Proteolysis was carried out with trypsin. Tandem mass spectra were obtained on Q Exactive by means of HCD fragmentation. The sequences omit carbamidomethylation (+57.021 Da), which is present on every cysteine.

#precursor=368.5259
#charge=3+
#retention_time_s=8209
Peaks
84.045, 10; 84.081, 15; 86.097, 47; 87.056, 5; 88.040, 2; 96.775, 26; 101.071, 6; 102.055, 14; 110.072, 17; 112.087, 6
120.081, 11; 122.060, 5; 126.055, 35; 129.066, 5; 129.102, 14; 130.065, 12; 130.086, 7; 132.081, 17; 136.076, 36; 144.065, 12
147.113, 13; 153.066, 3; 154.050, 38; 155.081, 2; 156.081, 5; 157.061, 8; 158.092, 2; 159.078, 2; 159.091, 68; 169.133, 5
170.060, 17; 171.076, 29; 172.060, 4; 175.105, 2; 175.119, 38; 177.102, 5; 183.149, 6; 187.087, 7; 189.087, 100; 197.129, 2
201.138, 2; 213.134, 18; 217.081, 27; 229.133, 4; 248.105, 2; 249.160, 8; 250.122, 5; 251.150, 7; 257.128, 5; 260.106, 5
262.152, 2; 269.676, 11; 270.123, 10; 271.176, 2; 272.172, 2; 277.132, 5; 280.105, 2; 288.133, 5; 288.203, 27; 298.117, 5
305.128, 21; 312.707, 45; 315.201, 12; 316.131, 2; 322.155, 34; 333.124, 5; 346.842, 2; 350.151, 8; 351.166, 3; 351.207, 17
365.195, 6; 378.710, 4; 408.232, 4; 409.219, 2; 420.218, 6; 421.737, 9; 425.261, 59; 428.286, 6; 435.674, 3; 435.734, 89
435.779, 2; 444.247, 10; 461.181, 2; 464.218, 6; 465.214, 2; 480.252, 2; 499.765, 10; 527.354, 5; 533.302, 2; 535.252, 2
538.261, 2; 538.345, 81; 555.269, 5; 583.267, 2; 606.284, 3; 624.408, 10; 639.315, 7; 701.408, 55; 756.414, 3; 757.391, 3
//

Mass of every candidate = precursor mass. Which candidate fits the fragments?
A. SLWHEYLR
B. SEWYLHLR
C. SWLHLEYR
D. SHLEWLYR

Best fit: B
Ion matches (b and y): 2 for A, 10 for B, 1 for C and 1 for D.

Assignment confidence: 0.99
Peak assignments: 84.045 [immonium E-H2O], 86.097 [immonium L/I], 102.055 [immonium E], 110.072 [immonium H], 112.087 [immonium R-NH3], 136.076 [immonium Y], 158.092 [y1-NH3], 159.091 [immonium W], 175.119 [y1], 189.087 [a2], 213.134 [y3^2+], 217.081 [b2], 251.150 [internal-LH], 269.676 [y4^2+], 271.176 [y2-NH3], 288.133 [internal-EW-CO], 288.203 [y2], 298.117 [internal-EW-H2O], 316.131 [internal-EW], 322.155 [internal-WY-CO], 350.151 [internal-WY], 351.207 [y5^2+], 408.232 [y3-NH3], 425.261 [y3], 435.734 [y6-NH3^2+], 444.247 [y6^2+], 499.765 [y7-H2O^2+], 538.345 [y4], 701.408 [y5]